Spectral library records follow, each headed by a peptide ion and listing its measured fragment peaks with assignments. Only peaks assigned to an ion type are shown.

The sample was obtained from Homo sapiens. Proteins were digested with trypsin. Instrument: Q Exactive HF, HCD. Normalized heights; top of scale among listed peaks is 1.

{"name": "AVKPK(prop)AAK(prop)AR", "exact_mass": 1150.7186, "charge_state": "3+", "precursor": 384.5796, "mz": [84.082,129.114,143.118,171.113,175.119,226.155,228.170,246.156,256.168,282.183,299.211,327.202,353.218,410.276,427.267,430.277,481.315,482.805,491.315,501.316,540.850,572.352,580.385,651.427,756.473,853.528], "h": [0.62,0.03,0.75,0.16,0.23,0.04,0.04,0.11,0.04,0.13,0.04,0.04,0.06,0.08,1.00,0.20,0.05,0.13,0.76,0.29,0.05,0.42,0.03,0.03,0.15,0.58], "annotation": ["Imm-K-17","Imm-R","a(2)","b(2)","y(1)","int KP","int VK","y(2)","int K(prop)A","b(3)-17","b(3)","int K(prop)AA","b(7)-17(2+)","int KPK(prop)","y(7)(2+)","y(3)","int KPK(prop)A","y(8)-17(2+)","y(8)(2+)","y(4)","y(9)(2+)","y(5)","b(5)","b(6)","y(6)","y(7)"]}
Conf.: 90%

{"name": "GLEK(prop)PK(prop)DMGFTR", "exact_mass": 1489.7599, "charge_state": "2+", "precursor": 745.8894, "mz": [143.119,171.114,175.120,276.169,282.182,296.162,300.156,314.172,397.210,480.259,484.283,504.255,611.299,726.326,910.450,990.479,1007.501,1191.625,1320.673], "h": [0.13,0.09,0.13,0.03,0.04,0.07,0.06,0.16,0.05,0.05,0.05,0.23,0.16,0.10,0.06,0.03,1.00,0.08,0.03], "annotation": ["a(2)","b(2)","y(1)","y(2)","int K(prop)P","int EK(prop)-18","b(3)","int EK(prop)","int PK(prop)D","y(4)","b(4)","y(8)(2+)","y(5)","y(6)","y(7)","y(8)-17","y(8)","y(9)","y(10)"]}
Conf.: 90%